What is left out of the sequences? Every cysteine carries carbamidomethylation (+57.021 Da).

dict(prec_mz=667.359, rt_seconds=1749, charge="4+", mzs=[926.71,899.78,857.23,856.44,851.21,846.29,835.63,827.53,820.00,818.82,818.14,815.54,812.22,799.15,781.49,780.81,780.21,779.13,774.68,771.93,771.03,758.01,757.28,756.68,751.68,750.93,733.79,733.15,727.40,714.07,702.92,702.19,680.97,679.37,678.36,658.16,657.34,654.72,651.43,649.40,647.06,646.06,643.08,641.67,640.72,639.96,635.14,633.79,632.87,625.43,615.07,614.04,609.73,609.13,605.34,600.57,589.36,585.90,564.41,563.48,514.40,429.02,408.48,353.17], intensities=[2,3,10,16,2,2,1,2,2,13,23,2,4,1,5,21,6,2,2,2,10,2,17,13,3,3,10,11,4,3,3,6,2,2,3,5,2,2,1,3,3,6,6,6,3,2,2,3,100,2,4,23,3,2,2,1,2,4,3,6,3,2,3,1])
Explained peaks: 678.36: y6, 771.03: y14 2+, 733.15: y20 3+, 780.81: y22 3+ +AA, 818.14: y23 3+ +L, 856.44: y24 3+ +D
Putative peptide: VDLAAGTIKKEPLNMQAAHDFIGAR (confident, 99%)
Modifications: none
Calculated mass: 2665.4010 Da
Precursor neutral mass: 2665.407 Da
Order not shown by the fragments: G6-E11, P12-H19, D20-R25

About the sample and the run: Sample organism: Eubacterium limosum. The sample: strain: ATCC 8486; genome: CP019962.1; material: cells; treatment: gamma-butyrobetaine as growth substrate; dose: 50 mM; medium: defined anaerobic low salt medium. The sample was digested using trypsin. The instrument used was Orbitrap Fusion. Fragments were measured at unit resolution, so match them within 0.5 m/z.